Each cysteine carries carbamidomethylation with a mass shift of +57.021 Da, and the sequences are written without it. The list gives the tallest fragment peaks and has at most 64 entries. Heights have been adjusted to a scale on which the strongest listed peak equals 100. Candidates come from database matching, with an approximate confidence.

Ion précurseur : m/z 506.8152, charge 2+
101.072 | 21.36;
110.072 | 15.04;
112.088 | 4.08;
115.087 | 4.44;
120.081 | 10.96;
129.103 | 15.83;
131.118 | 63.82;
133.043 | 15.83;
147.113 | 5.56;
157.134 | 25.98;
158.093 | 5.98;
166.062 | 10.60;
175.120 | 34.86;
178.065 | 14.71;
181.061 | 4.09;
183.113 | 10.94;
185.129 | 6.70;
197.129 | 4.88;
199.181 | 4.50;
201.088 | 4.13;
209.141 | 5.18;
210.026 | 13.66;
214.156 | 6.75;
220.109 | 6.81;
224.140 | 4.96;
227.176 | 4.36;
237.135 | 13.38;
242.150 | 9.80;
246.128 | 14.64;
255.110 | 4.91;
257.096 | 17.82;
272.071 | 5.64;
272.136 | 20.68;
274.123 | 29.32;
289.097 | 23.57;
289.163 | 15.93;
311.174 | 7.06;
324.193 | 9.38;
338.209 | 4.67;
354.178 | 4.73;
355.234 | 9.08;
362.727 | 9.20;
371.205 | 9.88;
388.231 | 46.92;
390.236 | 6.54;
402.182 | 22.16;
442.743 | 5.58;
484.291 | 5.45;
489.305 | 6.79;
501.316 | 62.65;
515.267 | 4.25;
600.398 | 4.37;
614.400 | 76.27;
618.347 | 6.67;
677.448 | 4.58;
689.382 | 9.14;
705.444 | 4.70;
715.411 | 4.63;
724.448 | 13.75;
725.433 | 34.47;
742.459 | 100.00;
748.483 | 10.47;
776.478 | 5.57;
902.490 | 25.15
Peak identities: y1 +R 175.120; y6 715.411; b2 +AL 185.129; b7 725.433; y1-17 158.093; a2 157.134; immonium R-17 112.088
Sequences that fit:
1. ALLDKSPLR (85%)
2. something unlisted (15%)
Modified residues: none
Chemical formula: C45H81N13O13
Error: +8.1 ppm
Matched intensity: 12%
Species: Neurospora crassa
Residues whose order the peaks leave open: A1-L2, D4-P7

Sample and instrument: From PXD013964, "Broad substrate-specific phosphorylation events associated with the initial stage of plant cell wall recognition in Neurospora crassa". Organism of origin: Neurospora crassa. Experimental condition: strain: FGSC 2489; genotype: wild type; medium: Vogel's salts, pre-grown on 2% sucrose; treatment: cellobiose; dose: 0.5%; time: 2 minute. enzyme=trypsin. What were the spectra measured on? Q Exactive.